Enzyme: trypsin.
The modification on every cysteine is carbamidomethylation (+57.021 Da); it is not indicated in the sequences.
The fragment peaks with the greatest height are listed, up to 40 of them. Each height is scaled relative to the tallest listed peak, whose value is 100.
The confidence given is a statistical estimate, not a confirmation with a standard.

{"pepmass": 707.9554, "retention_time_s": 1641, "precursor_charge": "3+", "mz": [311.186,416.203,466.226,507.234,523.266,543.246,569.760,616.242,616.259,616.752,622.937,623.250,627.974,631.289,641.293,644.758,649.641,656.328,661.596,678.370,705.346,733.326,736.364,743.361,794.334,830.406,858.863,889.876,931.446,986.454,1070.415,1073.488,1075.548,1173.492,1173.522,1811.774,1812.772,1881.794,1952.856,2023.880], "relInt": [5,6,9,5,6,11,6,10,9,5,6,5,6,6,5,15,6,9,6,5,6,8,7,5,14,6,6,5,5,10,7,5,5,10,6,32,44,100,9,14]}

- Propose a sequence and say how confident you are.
  AAS(ph)PQDLAGGY(ph)TSSLACHR (almost certain, 98%)

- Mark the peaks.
  466.226 y(8)++; 543.246 y(4); 616.242 y(10)++; 644.758 y(11)++; 656.328 y(5); 736.364 b(8)-H3PO4; 743.361 y(6); 794.334 y(14)++; 830.406 y(7); 931.446 y(8); 1812.772 y(16); 1881.794 y(17)-H3PO4; 1952.856 y(18)-H3PO4

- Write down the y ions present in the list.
  y4, y5, y6, y7, y8, y10, y11, y14 and y16.